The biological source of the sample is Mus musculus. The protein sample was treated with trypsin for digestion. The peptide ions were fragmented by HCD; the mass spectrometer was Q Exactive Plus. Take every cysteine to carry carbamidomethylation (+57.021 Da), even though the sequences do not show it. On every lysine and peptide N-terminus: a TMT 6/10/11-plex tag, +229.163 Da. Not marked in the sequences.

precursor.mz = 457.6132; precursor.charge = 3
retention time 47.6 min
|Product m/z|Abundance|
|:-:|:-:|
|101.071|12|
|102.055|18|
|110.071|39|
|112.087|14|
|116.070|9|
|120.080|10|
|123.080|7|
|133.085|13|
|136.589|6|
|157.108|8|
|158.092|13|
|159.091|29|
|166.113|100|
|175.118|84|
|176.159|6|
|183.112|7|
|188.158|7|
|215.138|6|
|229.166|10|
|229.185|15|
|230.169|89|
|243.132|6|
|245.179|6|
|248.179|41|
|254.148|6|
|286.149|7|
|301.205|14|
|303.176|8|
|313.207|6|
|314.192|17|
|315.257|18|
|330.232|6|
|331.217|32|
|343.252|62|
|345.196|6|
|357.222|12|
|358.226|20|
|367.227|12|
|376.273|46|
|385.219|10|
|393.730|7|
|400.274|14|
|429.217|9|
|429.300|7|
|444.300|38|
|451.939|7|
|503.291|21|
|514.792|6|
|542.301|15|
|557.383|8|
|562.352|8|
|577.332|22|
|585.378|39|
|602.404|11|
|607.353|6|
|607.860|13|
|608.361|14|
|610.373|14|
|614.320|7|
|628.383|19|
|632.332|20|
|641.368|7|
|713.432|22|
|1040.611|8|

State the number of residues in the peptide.
Length: 9 residues.

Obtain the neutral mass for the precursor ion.
By the relation M = (m/z − 1.00728) × 3, M is 1369.818 Da.

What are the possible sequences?
IIEQVLDRR
Assignment confidence: high, 99%

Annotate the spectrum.
immonium Q 101.071
immonium E 102.055
immonium R-NH3 112.087
y1-H2O 157.108
y1-NH3 158.092
y2 2+ 166.113
y1 175.118
cleaved tag 230.169
y2-H2O 313.207
y2-NH3 314.192
a1 315.257
y2 331.217
b1 343.252
y6-NH3 2+ 385.219
y6 2+ 393.730
y3-NH3 429.217
prec-NH3 3+ 451.939
y8 2+ 514.792
y4-NH3 542.301
a3 557.383
b3 585.378
y5-NH3 641.368
b4 713.432
b7 1040.611